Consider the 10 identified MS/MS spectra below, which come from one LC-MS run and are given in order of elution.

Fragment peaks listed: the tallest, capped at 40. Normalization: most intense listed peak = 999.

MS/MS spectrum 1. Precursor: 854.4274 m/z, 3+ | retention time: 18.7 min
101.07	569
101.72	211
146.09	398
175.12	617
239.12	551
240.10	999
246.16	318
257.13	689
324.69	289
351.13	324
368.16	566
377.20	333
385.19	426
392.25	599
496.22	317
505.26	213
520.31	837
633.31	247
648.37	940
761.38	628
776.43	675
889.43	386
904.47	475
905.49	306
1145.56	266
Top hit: [TMTpro]-SQQQQQQQQQQQQQQMAR
Chance of being right: 99%
Protein's organism: Mus musculus
Order not shown by the fragments: none
Marked peaks: {"Imm-Q": 101.07, "y1": 175.12, "y2": 246.16, "int(QQ)": 257.13, "y3": 377.20, "int(QQQ)": 385.19, "b1": 392.25, "y4": 505.26, "b2": 520.31, "y5": 633.31, "b3": 648.37, "y6": 761.38, "b4": 776.43, "y7": 889.43, "b5": 904.47, "y9": 1145.56}

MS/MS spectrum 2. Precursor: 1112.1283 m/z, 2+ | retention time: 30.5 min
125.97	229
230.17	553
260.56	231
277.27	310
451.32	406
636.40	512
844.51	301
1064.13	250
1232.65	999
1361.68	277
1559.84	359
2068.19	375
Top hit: [TMTpro]-RHVFGESDELIGQK[TMTpro]
Chance of being right: 90%
Protein's organism: Mus musculus
Order not shown by the fragments: R1-F4, G5-D8, G12-Q13
Marked peaks: {"y1": 451.32, "y3": 636.40, "b4": 844.51, "b8": 1232.65, "b9": 1361.68}

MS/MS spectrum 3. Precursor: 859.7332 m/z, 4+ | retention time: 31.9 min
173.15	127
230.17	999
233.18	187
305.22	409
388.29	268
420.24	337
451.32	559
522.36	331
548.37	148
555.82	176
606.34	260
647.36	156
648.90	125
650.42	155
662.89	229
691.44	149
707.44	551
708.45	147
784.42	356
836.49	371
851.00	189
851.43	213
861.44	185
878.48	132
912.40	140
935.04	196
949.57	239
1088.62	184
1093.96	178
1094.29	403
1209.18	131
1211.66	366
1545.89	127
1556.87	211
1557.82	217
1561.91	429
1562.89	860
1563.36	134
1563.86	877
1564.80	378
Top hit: [TMTpro]-DK[TMTpro]EETIQDTQEEK[TMTpro]LEGGAAK[TMTpro]
Chance of being right: 99%
Protein's organism: Mus musculus
Order not shown by the fragments: K2-E4, Q7-D8, T9-E12, G17-A18
Marked peaks: {"cleaved tag": 305.22, "b1": 420.24, "y1": 451.32, "y2": 522.36, "b4 2+": 555.82, "b5 2+": 606.34, "y4": 650.42, "b6 2+": 662.89, "y8 2+": 691.44, "y5": 707.44, "b8 2+": 784.42, "y6": 836.49, "y12 2+": 935.04, "y7": 949.57}

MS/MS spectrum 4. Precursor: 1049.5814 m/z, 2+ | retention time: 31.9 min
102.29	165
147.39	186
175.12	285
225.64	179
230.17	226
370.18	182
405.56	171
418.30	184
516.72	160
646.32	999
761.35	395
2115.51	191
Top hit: [TMTpro]-IQFK[TMTpro]PDDGTTPDR
Chance of being right: 90%
Protein's organism: Mus musculus
Order not shown by the fragments: Q2-D6, G8-D12
Marked peaks: {"y1": 175.12, "b1": 418.30, "y6": 646.32, "y7": 761.35}

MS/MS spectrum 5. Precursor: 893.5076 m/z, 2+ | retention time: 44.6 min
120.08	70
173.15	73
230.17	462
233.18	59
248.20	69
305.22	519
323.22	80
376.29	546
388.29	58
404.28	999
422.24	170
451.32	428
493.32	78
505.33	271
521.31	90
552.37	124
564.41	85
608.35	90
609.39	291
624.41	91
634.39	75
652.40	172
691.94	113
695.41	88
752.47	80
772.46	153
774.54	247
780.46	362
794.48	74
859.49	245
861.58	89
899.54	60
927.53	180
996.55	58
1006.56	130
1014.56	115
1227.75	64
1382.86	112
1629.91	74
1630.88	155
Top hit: [TMTpro]-VTFQFSYGTK[TMTpro]
Chance of being right: 99%
Protein's organism: Mus musculus
Order not shown by the fragments: none
Marked peaks: {"Imm-F": 120.08, "cleaved tag": 305.22, "a1": 376.29, "b1": 404.28, "y1": 451.32, "b2": 505.33, "y2": 552.37, "y3": 609.39, "a3": 624.41, "b3-H2O": 634.39, "b3": 652.40, "a4": 752.47, "y4": 772.46, "b4": 780.46, "y5": 859.49, "a5": 899.54, "b5": 927.53, "b6-H2O": 996.55, "y6": 1006.56, "b6": 1014.56}

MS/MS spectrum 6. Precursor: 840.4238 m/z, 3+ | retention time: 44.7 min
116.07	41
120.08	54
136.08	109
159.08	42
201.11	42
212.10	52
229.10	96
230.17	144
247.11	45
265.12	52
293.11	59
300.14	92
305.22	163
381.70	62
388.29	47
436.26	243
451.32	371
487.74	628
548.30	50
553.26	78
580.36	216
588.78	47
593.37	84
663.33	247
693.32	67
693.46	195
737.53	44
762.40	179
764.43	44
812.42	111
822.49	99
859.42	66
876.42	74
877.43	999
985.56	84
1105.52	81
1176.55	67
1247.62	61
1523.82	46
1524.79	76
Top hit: [TMTpro]-NEDVDPMAASAEYELEK[TMTpro]
Chance of being right: 99%
Protein's organism: Mus musculus
Order not shown by the fragments: N1-E2, P6-M7, A9-E12
Marked peaks: {"Imm-Y": 136.08, "int(AS)": 159.08, "int(PM-CO)": 201.11, "int(PM)": 229.10, "int(EY-CO)": 265.12, "int(EY)": 293.11, "int(PMA)": 300.14, "cleaved tag": 305.22, "y1": 451.32, "b2": 548.30, "y2": 580.36, "b3": 663.33, "y3": 693.46, "b4": 762.40, "y4": 822.49, "b5-H2O": 859.42, "b5": 877.43, "y5": 985.56, "b7": 1105.52, "b8": 1176.55}

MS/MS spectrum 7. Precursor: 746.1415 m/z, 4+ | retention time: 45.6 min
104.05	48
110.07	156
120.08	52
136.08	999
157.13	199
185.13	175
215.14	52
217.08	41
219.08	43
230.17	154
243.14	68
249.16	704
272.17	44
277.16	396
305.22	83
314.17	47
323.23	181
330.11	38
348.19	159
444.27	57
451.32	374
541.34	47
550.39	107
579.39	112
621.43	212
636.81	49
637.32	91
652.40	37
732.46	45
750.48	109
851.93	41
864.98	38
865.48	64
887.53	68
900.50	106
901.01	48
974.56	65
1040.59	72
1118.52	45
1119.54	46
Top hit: [TMTpro]-YLALESMC[Carbamidomethyl]TLASSEFSHEAVK[TMTpro]
Chance of being right: 90%
Order not shown by the fragments: Y1-A3, L4-F15
Marked peaks: {"Imm-M": 104.05, "Imm-H": 110.07, "Imm-F": 120.08, "Imm-Y": 136.08, "int(LA-CO)": 157.13, "int(LA)": 185.13, "int(TL)": 215.14, "int(ES)": 217.08, "int(SM)": 219.08, "int(LE)": 243.14, "cleaved tag": 305.22, "int(ALE)": 314.17, "y5 2+": 444.27, "y1": 451.32, "y2": 550.39, "y3": 621.43, "b3": 652.40, "y4-H2O": 732.46, "y4": 750.48, "y5": 887.53, "y6": 974.56}

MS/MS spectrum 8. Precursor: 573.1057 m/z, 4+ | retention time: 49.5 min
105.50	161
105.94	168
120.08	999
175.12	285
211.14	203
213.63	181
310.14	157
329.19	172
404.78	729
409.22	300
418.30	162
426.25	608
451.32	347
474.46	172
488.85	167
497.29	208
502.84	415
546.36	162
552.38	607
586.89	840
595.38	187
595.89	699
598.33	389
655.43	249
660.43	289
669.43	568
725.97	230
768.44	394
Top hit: [TMTpro]-AK[TMTpro]PVVSFIAGITAPPGR
Chance of being right: 99%
Protein's organism: Mus musculus
Order not shown by the fragments: A1-K2, P3-V4, G10-I11, P15-G16
Marked peaks: {"Imm-F": 120.08, "y1": 175.12, "y4 2+": 213.63, "y3": 329.19, "b2 2+": 404.78, "y4-NH3": 409.22, "y4": 426.25, "y5": 497.29, "b4 2+": 502.84, "b5 2+": 552.38, "b6-H2O 2+": 586.89, "b6 2+": 595.89, "y6": 598.33, "b7-H2O 2+": 660.43, "b7 2+": 669.43, "b8 2+": 725.97, "y8": 768.44}

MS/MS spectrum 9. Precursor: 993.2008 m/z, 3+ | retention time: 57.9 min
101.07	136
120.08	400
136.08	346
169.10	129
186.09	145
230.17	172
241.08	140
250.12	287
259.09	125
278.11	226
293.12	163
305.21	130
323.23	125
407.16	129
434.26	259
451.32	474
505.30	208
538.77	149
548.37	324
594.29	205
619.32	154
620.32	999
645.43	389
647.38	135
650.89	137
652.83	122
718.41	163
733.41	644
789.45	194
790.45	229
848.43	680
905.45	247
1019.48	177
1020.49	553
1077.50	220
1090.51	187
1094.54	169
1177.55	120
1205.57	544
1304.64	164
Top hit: [TMTpro]-EC[Carbamidomethyl]PPC[Carbamidomethyl]AAPDLLGGPSVFIFPPK[TMTpro]
Chance of being right: 90%
Order not shown by the fragments: P3-A6, P8-F19
Marked peaks: {"Imm-F": 120.08, "cleaved tag": 305.21, "b1": 434.26, "y1": 451.32, "y2": 548.37, "b2": 594.29, "y3": 645.43, "b6": 1019.48, "b7": 1090.51}

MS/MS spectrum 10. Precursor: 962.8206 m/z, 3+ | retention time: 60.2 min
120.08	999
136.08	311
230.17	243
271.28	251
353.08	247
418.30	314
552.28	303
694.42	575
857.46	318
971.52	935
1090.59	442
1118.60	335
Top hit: [TMTpro]-LFEYGGFPPEANYLFLGDYVDR
Chance of being right: 90%
Protein's organism: Mus musculus
Order not shown by the fragments: F2-E3, Y4-G6, P8-D18, Y19-R22
Marked peaks: {"Imm-F": 120.08, "Imm-Y": 136.08, "b1": 418.30, "y4": 552.28, "b3": 694.42, "b6": 971.52, "b7": 1118.60}

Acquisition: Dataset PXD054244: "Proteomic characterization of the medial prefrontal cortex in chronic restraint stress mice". The sample material stems from Mus musculus. The digesting enzyme was trypsin. Instrument: Orbitrap Fusion Lumos.